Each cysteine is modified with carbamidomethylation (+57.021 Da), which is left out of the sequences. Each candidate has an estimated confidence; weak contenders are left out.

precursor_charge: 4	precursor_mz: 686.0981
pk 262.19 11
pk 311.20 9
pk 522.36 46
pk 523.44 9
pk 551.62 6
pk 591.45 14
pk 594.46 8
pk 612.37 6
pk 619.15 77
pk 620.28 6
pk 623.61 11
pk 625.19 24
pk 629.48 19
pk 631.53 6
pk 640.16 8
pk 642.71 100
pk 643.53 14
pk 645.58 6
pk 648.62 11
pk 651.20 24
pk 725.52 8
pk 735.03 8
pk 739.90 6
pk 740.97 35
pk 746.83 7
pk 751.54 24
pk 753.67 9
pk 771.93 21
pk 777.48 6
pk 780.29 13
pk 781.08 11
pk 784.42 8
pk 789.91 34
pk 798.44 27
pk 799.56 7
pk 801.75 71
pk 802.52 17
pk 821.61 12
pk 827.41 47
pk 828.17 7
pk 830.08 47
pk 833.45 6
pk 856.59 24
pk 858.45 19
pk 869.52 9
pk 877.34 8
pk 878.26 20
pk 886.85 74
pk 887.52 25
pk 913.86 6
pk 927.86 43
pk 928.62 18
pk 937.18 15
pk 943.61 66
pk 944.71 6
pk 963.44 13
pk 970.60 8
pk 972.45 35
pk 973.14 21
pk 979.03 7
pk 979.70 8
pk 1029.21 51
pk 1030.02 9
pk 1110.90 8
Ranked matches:
1. TTHAPPGDTLVHCGDVLTALYFLSR [0.99]
PTMs: only the fixed ones | Molecular formula: C122H189N33O37S | Theoretical neutral mass: 2740.3643 Da | Intensity explained: 49% | Bonds covered: 13 of 24
Assigned peaks:
262.19	y2+
522.36	y4+
798.44	y6+
869.52	y7+
970.60	y8+
551.62	y14+++
801.75	y22+++
777.48	b8+
878.26	b9+
830.08	b16++
886.85	b17++
591.45	b17+++
937.18	b18++
625.19	b18+++
972.45	b19++
1029.21	b20++
1110.90	b21++
740.97	b21+++
789.91	b22+++
827.41	b23+++
856.59	b24+++
780.29	b15++ or y6-H2O+
963.44	b19-H2O++ or a10+
523.44	y4+ M+1
799.56	y6+ M+1

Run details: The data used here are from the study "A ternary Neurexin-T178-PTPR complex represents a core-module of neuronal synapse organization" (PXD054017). Species listed for the study: Mus musculus and Rattus norvegicus. Conditions of this sample: material: brain membrane fraction; treatment: affinity purification with anti-NRX3; method: Orbitrap Elite, CID top10. For digestion, trypsin was used. Expect fragment mass errors of up to 0.5 m/z.